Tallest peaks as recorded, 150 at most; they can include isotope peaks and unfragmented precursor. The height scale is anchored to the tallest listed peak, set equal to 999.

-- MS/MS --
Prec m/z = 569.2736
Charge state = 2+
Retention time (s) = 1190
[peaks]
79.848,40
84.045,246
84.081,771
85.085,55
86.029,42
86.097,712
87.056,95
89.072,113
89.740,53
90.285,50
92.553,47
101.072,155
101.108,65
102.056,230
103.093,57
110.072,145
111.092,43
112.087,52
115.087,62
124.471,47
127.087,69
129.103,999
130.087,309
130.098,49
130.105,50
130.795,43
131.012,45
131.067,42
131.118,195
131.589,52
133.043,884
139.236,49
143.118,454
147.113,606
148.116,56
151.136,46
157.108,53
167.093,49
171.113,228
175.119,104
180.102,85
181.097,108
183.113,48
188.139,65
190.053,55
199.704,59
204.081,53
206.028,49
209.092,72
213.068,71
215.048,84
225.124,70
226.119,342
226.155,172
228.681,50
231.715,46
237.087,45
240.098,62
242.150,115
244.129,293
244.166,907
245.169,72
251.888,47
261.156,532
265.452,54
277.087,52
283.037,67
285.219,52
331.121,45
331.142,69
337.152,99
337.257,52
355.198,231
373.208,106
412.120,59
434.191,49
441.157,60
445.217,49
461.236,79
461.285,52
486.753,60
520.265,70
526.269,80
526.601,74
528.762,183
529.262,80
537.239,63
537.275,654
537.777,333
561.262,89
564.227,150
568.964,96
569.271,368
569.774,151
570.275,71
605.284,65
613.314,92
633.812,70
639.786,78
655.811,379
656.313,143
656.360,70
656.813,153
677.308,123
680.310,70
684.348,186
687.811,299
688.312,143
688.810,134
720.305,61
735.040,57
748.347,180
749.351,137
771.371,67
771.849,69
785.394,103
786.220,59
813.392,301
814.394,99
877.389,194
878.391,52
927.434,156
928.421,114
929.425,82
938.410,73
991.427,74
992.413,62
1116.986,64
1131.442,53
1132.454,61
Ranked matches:
1. RM[Oxidation]EMLAENK | 55%
2. RMEM[Oxidation]LAENK | 40%
The fragments leave the site open.
Source protein: Cytochrome P450, family 2, subfamily X, polypeptide 9 (LOC115586055, A0A671VMC7); Position in protein: 298-306; Precursor neutral mass: 1136.533 Da
Peak annotations for the leading candidate:
immonium E-H2O	84.045
immonium K-NH3	84.081
immonium K-NH3 isotope	85.085
immonium L/I	86.097
immonium N	87.056
immonium K	101.108
immonium E	102.056
immonium R-NH3	112.087
y1-H2O	129.103
y1-NH3	130.087
y1-H2O isotope	130.105
y1	147.113
y1 isotope	148.116
y2-NH3	244.129
y2	261.156
y4	461.236
parent-CH4SO(2+)	537.275
parent-CH4SO(2+) isotope	537.777
b4	564.227
parent(2+)	569.271
parent(2+) isotope	569.774
parent(2+) 2nd isotope	570.275
b5-CH4SO	613.314
b5	677.308
b6-CH4SO	684.348
b6	748.347
b6 isotope	749.351
b7-CH4SO	813.392
b7-CH4SO isotope	814.394
b7	877.389
b7 isotope	878.391
b8-CH4SO	927.434
b8	991.427

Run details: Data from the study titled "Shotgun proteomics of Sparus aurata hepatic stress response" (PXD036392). Source organism: Sparus aurata. Liver proteins extracted in urea/thiourea/CHAPS, cleaned up, SP3 digestion with Trypsin/LysC; 500 ng peptides on nanoLC (50 cm C18 EASY-Spray) coupled to Q Exactive, positive-mode DDA top-10 HCD, label-free. The sample: material: liver; trial: net handling; time: 45 days. Enzyme used for proteolysis: trypsin. MS used: Q Exactive.